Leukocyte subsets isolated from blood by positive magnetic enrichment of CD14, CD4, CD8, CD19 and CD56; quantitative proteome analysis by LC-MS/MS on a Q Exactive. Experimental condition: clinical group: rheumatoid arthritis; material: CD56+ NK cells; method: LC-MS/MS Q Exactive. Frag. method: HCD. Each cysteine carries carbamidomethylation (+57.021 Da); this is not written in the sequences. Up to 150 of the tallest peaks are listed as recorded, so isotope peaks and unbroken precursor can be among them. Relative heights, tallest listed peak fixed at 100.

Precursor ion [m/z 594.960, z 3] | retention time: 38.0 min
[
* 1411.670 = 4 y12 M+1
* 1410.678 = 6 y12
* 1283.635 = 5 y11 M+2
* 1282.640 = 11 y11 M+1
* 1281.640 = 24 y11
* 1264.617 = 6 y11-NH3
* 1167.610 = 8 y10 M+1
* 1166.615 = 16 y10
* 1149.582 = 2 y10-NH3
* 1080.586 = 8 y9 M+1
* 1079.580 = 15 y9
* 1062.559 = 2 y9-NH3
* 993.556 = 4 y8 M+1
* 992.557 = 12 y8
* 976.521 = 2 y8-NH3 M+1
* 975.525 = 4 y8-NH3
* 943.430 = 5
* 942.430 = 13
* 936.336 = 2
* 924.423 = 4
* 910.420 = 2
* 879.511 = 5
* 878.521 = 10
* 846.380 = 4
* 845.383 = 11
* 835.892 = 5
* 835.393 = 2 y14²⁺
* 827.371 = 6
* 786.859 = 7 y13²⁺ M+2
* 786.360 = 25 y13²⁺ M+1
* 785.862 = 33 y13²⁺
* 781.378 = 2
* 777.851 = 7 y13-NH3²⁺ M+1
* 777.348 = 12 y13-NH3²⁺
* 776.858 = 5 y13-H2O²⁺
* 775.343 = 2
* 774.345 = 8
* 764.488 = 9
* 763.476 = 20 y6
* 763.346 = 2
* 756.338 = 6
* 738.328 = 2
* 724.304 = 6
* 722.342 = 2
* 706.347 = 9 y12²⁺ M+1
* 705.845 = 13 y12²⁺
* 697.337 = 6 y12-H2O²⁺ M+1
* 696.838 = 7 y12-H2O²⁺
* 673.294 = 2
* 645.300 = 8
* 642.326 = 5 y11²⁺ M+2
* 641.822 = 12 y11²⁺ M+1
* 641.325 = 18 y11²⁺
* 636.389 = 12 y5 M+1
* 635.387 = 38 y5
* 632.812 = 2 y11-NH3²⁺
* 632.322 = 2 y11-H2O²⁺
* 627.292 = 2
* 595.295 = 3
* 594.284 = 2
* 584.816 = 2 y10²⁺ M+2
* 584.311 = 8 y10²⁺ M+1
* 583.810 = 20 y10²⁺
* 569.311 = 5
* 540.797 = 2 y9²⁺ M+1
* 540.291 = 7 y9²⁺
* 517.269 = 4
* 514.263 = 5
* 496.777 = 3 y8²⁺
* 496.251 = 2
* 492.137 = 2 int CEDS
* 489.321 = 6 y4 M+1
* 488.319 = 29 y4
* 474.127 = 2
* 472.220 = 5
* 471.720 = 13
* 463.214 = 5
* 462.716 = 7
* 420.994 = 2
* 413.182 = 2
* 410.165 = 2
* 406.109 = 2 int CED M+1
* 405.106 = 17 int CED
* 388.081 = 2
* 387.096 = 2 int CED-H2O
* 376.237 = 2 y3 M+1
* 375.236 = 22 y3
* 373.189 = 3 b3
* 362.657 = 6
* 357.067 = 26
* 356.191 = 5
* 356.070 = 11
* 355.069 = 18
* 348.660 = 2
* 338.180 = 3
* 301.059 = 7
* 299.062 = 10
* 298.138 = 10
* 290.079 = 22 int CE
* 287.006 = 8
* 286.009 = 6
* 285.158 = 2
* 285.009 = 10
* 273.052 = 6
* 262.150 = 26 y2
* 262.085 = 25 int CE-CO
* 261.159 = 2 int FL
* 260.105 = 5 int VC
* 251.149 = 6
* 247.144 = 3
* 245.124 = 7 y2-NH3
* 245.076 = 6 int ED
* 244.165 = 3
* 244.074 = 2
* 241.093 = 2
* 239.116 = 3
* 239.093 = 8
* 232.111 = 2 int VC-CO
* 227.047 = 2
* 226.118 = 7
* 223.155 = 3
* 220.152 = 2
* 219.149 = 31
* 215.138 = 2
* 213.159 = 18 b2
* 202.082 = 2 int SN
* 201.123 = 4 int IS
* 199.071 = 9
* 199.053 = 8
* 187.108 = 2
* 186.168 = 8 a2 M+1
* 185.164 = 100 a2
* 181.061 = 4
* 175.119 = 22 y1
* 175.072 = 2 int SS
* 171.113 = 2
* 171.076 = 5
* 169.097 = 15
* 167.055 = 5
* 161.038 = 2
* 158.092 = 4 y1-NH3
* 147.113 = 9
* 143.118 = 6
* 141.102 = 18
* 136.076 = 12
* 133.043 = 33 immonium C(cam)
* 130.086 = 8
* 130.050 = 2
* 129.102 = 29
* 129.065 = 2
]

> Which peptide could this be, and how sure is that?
{"LVCEDSSNDKFLISR": "high, 99%"}

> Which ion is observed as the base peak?
The peak at m/z 185.164 belongs to a2, i.e. the first 2 residues (LV), charge 1+, minus CO.